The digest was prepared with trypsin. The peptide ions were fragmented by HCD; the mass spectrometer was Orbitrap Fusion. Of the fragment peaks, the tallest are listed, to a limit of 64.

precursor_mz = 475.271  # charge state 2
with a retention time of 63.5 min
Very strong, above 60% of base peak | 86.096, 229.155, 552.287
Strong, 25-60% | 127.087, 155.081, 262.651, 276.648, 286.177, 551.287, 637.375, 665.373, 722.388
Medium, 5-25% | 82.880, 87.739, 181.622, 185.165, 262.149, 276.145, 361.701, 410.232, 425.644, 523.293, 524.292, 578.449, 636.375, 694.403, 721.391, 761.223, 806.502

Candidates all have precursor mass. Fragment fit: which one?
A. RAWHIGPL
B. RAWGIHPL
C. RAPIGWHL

Best fit: A
Looking at matched b and y ions, we get 6 for A, 4 for B and 2 for C.

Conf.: strong
Peak identities: 86.096 is L/I immonium, 127.087 is int(GP-28), 155.081 is int(GP), 229.155 is y2, 276.145 is b4^2, 286.177 is y3, 361.701 is y6^2, 551.287 is b4, 721.391 is b6